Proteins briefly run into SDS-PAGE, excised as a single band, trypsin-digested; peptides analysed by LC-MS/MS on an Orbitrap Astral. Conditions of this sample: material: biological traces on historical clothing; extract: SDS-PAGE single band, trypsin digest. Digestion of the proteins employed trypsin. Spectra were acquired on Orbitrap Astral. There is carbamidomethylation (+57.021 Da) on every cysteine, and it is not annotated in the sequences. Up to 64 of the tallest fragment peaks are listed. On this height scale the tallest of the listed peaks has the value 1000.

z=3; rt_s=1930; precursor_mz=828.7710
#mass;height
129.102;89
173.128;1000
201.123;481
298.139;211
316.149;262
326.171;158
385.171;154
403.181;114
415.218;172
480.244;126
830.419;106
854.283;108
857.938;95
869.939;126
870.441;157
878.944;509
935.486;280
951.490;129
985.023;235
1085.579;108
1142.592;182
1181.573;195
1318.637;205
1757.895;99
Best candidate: TVDSLVLPDLLHTETGTLEFAGR, 65%; or TVDSLVLPDLLHTETGTIEFAGR, 25%
Ions assigned for the first candidate: 951.490 y9 | 1181.573 y11 | 1318.637 y12 | 830.419 y15^2 | 878.944 y16^2 | 935.486 y17^2 | 985.023 y18^2 | 1142.592 y21^2 | 201.123 b2 | 316.149 b3 | 403.181 b4 | 869.939 y16-18^2 | 298.139 b3-18 | 385.171 b4-18 | 173.128 a2 | 326.171 internal LPD | 415.218 internal VDSL | 870.441 y16-18^2+i